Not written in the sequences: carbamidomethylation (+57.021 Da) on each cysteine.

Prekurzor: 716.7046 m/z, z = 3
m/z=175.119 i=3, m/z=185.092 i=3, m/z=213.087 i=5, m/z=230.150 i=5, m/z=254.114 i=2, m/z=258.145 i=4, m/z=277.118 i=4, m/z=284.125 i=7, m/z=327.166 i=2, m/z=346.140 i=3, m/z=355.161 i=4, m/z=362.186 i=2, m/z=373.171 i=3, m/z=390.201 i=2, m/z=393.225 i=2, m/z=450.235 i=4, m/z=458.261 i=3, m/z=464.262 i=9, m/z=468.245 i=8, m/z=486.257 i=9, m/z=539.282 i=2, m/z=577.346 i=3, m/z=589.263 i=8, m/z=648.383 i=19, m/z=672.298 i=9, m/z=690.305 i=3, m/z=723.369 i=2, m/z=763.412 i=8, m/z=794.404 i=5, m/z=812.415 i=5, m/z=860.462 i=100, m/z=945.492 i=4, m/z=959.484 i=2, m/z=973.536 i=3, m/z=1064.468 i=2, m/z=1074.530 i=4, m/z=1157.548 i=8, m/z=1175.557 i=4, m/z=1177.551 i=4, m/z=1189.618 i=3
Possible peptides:
1. PSSTLPASAFDTIPDAIAAFR (0.99)
Modified residues: none; Molecular formula: C97H150N24O31; Calculated mass: 2147.0899 Da; Intensity explained: 81%; Bonds covered: 13 of 20; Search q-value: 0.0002; Precursor neutral mass: 2147.092 Da; Order not shown by the fragments: P1-S2, S3-T4, P6-A9, D11-T12, A19-F20
Peak labels: 175.119 [y1], 393.225 [y3], 464.262 [y4], 577.346 [y5], 648.383 [y6], 763.412 [y7], 860.462 [y8], 1189.618 [y11], 185.092 [b2], 373.171 [b4], 486.257 [b5], 812.415 [b9], 959.484 [b10], 1175.557 [b12], 254.114 [b3-H2O], 355.161 [b4-H2O], 468.245 [b5-H2O], 723.369 [b8-H2O], 794.404 [b9-H2O], 1157.548 [b12-H2O], 458.261 [a5], 213.087 [PD internal], 284.125 [PDA internal], 327.166 [PASA internal], 539.282 [PDAIAA internal], 589.263 [PASAFD internal]

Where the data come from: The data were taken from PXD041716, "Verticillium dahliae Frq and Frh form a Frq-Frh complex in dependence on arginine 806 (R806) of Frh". Sample: Verticillium dahliae JR2. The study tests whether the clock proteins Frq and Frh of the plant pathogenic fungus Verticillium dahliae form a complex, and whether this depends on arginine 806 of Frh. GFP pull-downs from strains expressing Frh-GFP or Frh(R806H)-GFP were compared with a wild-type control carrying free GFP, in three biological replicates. Sample details: strain: JR2; material: mycelium; medium: simulated xylem medium; time: 2 days; extract: GFP pull-down eluate. The proteins were cleaved with trypsin. The mass spectrometer used for acquisition was Q Exactive HF. Peaks come from MaxQuant's processed lists, in which most multiply charged fragments are given as 1+.